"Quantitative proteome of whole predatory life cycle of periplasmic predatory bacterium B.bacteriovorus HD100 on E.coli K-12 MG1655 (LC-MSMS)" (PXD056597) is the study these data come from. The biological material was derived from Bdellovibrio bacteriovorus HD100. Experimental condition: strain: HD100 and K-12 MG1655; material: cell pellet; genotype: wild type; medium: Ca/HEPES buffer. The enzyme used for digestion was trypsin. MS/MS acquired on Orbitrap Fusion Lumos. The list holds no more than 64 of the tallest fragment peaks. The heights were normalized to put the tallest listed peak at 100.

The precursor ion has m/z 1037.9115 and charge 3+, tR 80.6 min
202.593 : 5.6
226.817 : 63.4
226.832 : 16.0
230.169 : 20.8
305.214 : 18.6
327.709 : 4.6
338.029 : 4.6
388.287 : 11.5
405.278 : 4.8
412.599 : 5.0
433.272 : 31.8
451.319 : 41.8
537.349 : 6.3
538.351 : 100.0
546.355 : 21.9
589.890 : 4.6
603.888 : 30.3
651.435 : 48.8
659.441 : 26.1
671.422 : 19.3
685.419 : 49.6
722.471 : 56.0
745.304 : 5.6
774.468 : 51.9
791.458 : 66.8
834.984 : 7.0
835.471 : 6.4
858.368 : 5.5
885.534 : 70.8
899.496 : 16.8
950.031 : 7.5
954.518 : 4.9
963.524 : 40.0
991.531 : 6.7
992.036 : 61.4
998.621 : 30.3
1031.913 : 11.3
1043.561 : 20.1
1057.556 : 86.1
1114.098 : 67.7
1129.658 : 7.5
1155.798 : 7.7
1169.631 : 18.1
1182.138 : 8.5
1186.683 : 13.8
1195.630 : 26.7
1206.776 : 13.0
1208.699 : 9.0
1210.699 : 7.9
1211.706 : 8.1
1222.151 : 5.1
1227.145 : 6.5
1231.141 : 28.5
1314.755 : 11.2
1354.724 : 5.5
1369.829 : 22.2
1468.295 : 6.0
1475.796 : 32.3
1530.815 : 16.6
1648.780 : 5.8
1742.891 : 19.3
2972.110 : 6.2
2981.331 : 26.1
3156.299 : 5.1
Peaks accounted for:
- 451.32: y1 +K(tmtpro)
- 538.35: y2 +S
- 651.44: y3 +I
- 722.47: y4 +A
- 885.53: y5 +Y
- 998.62: y6 +I
- 1129.66: y7 +M
- 1186.68: y8 +G
- 1530.82: y11 +SEQ
- 1742.89: y13 +PD
- 1169.63: y15++ +K(tmtpro)Y
- 1227.15: y16++ +D
- 433.27: b1 +(tmtpro)-Q
- 546.36: b2 +L
- 659.44: b3 +L
- 774.47: b4 +D
- 1206.78: b5 +K(tmtpro)
- 603.89: b5++
- 1369.83: b6 +Y
- 685.42: b6++
- 791.46: b8++ +PD
- 899.50: b10++ +SE
- 963.52: b11++ +Q
- 992.04: b12++ +G
- 1057.56: b13++ +M
- 1114.10: b14++ +I
- 1195.63: b15++ +Y
- 1231.14: b16++ +A
- 954.52: b11-H2O++
- 1222.15: b16-H2O++
- 405.28: a1
- 1031.91: precursor-H2O+++
- 305.21: whole tag
Call: (tmtpro)-QLLDK(tmtpro)YPDSEQGMIYAISK(tmtpro) (secure)
Modified residues: a TMTpro tag on the N-terminus, a TMTpro tag on K5 and a TMTpro tag on K19
Formula: C122[13C]21H230N26[15N]6O41S
Precursor mass error: -0.5 ppm
Share of listed intensity explained: 76%
Cleavages seen: 16 of 18
Source protein: 2-succinyl-5-enolpyruvyl-6-hydroxy-3-cyclohexene-1-carboxylate synthase (menD, Q6MHQ6)